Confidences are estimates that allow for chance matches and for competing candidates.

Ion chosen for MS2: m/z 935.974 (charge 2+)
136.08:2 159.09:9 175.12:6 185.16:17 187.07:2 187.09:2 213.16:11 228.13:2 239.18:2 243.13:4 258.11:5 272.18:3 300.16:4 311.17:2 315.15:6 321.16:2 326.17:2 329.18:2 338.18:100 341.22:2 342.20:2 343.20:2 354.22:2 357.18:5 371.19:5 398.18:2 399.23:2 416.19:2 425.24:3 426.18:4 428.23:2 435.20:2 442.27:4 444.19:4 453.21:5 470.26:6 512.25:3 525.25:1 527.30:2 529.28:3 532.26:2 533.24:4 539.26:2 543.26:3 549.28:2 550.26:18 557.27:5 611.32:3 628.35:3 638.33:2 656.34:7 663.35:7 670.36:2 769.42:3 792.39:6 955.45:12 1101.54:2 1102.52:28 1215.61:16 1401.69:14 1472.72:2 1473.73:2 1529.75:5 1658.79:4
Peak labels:
136.08 → imm Y
159.09 → imm W
175.12 → y1
185.16 → a2
187.07 → int(EG)
213.16 → b2
243.13 → int(LE)
300.16 → int(LEG)
315.15 → int(GAW)
321.16 → y2-NH3
326.17 → int(LPN(deam))
338.18 → y2
342.20 → b3
371.19 → int(LEGA)
399.23 → b4
428.23 → int(GAWI)
435.20 → y3-H2O
442.27 → a5
444.19 → int(EGAW)
453.21 → y3
470.26 → b5
532.26 → y4-H2O
533.24 → y4-NH3
543.26 → y8-NH3²⁺
550.26 → y4
628.35 → a6
638.33 → b6-H2O
656.34 → b6
663.35 → y5
769.42 → b7
792.39 → y6
955.45 → y7
1102.52 → y8
1215.61 → y9
1401.69 → y10
1472.72 → y11
1473.73 → y11+i
1529.75 → y12
1658.79 → y13
Best match: VLEGAWIFYELPN(deam)YR
Reliability: 0.99
Lower-ranked matches: -
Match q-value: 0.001
Protein: Gamma-crystallin S (CRYGS, P06504)
Precursor neutral mass: 1869.933 Da
Order not shown by the fragments: V1-L2

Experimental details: This one is from Bos taurus. Peptides were produced with trypsin as the protease. Spectra were acquired by HCD fragmentation; the instrument was Q Exactive Plus.